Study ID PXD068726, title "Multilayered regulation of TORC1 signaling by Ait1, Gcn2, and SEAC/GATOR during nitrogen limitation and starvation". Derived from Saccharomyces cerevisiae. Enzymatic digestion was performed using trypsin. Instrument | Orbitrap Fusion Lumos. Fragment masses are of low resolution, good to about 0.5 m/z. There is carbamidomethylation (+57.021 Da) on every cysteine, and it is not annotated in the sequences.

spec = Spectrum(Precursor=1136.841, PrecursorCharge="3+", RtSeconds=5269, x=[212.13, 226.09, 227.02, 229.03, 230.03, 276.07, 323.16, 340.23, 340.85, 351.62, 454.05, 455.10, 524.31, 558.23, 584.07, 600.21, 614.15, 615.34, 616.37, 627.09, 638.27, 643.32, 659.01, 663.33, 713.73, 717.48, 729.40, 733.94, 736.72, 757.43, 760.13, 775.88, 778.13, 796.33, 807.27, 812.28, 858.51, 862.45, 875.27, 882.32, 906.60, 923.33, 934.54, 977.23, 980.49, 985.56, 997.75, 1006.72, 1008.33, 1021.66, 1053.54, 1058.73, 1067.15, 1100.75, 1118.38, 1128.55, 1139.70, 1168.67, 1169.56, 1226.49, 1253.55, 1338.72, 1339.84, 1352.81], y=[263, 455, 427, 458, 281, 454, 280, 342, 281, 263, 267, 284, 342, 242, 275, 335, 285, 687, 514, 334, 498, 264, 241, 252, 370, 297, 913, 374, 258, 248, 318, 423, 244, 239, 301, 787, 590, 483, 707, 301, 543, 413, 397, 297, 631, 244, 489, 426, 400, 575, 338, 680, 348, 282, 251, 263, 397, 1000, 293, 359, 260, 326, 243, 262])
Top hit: KGGNSDSNYTN[+0.9840]GGVPNQNNSSM[+15.9949]FYENPEITR (favoured, 80%); something else (outside chance, 20%)
Neutral mass: 3407.501 Da
Fragment assignments:
276.07 y2
615.34 y5
729.40 y6
858.51 y7
1021.66 y8
1168.67 y9
980.49 y16^2+
1253.55 b13
1352.81 b14
923.33 b9 or y15^2+
1169.56 y9 isotope